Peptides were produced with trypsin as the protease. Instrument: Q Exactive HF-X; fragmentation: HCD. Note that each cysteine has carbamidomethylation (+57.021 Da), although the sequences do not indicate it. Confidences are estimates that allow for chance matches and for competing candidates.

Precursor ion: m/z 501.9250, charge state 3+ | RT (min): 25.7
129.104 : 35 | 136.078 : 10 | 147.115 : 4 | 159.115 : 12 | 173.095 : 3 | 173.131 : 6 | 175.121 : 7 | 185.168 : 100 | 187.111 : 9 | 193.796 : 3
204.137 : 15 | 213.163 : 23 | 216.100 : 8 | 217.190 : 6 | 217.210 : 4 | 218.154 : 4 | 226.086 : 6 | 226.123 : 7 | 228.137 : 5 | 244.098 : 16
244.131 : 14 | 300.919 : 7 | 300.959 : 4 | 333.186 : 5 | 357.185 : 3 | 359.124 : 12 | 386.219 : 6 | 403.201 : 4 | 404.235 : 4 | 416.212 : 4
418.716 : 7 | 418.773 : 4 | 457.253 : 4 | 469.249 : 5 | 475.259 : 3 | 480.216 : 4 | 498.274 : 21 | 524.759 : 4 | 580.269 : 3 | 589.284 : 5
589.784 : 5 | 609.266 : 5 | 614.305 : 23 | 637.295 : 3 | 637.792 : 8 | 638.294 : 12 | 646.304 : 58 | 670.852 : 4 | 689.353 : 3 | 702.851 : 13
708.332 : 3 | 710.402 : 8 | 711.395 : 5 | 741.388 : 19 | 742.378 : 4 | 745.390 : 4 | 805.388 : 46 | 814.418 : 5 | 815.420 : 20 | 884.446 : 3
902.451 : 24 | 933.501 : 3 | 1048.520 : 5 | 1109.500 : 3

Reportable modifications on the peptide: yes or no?
Yes, the peptide has oxidation on M10.

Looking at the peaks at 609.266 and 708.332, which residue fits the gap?
For a gap of 99.066, the match is valine (V), with residue mass 99.068.

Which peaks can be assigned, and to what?
y1-H2O at 129.104; y1 at 147.115; a2 at 185.168; y2-NH3 at 187.111; y2 at 204.137; b2 at 213.163; int. NE-CO at 216.100; int. NE-H2O at 226.086; int. IN at 228.137; int. NE at 244.098; int. DK at 244.131; y3 at 333.186; int. INE at 357.185; int. NED at 359.124; y7^2 at 403.201; y4 at 480.216; y9^2 at 524.759; y10-H2O^2 at 580.269; y10^2 at 589.284; y10^2 13C at 589.784; y5 at 609.266; y11-CH4SO^2 at 614.305; y11-H2O^2 at 637.295; y11-NH3^2 at 637.792; y11-NH3^2 13C at 638.294; y11^2 at 646.304; y12-CH4SO^2 at 670.852; y12^2 at 702.851; y6 at 708.332; y7-CH4SO at 741.388; y7 at 805.388; y9 at 1048.520

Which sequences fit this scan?
VINEDKPVEM(+15.99)EGK (prob. 0.99)

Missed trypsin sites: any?
No, none.

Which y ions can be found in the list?
y1, y2, y3, y4, y5, y6, y7, y9, y10, y11 and y12.

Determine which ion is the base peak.
m/z 185.168 is assigned as a2, that is, the first 2 residues (VI), charge 1+, minus CO.